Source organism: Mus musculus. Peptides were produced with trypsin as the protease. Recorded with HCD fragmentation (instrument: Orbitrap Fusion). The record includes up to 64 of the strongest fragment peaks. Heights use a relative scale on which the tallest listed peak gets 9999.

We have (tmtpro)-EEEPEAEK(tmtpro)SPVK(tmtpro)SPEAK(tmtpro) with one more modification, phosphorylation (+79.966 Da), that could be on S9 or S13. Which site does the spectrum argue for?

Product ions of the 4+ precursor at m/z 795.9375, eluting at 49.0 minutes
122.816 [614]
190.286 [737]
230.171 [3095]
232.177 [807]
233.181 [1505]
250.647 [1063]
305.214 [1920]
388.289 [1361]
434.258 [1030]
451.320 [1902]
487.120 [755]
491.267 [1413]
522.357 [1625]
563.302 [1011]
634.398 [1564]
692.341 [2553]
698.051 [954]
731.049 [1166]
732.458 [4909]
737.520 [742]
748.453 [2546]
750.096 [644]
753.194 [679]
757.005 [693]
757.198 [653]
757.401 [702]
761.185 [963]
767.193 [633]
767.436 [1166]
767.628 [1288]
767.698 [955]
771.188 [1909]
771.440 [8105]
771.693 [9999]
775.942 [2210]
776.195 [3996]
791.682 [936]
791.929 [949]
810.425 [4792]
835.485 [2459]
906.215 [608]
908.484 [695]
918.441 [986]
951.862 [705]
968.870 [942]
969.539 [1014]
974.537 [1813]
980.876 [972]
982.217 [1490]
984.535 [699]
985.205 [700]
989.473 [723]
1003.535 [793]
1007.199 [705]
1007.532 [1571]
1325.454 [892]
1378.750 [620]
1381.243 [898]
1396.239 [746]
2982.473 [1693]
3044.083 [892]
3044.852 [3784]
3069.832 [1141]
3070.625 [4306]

The ion evidence from y6^2 at 634.398, y8^2 at 732.458 and y5 at 835.485 matches a modified S9 and not a modification on S13. The modification is placed on S9, which gives (tmtpro)-EEEPEAEK(tmtpro)S(ph)PVK(tmtpro)SPEAK(tmtpro).

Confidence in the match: confident
Ions assigned:
771.69: prec-98^4 13C
771.44: prec-98^4
732.46: y8^2
810.43: b9-98^2
692.34: b3
748.45: y4
835.49: y5
305.21: intact tag
451.32: y1
522.36: y2
634.40: y6^2
434.26: b1
563.30: b2
918.44: b5
791.93: prec-17^4 13C
791.68: prec-17^4
989.47: b6
908.48: b11-98^2